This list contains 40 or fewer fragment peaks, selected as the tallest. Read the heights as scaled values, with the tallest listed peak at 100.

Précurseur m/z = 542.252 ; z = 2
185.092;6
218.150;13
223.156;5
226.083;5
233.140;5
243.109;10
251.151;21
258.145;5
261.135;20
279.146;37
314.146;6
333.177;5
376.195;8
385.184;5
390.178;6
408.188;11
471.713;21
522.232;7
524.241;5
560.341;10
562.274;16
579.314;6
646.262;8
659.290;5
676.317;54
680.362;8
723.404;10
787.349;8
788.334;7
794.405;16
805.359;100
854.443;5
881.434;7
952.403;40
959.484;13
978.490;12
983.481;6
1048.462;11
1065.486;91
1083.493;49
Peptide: [Formyl]-LHENWNSR (prob. 80%)
Neutral mass: 1082.489 Da
Fragment ions: 376.195 = y3, 562.274 = y4, 676.317 = y5, 805.359 = y6, 471.713 = y7++, 279.146 = b2, 408.188 = b3, 522.232 = b4, 659.290 = y5-NH3, 787.349 = y6-H2O, 788.334 = y6-NH3, 261.135 = b2-H2O, 390.178 = b3-H2O, 251.151 = a2, 1083.493 = precursor

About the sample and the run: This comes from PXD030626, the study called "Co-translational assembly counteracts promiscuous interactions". The sample comes from Saccharomyces cerevisiae. The study asks whether structural motifs in yeast nucleoporins drive co-translational assembly of nuclear pore subcomplexes. Quantitative mass spectrometry of StrepII-tagged Nsp1 pull-downs compared complex composition between Nup57 wild-type and Nup57 mutant strains (alpha-beta domain deletion and CCS1 chimeras with Nup82). Experimental condition: material: affinity pull-down eluate. The proteins were cleaved with trypsin. Data were collected on Orbitrap Fusion Lumos. Where isotope peaks gave a fragment's charge, it was converted to its singly charged m/z.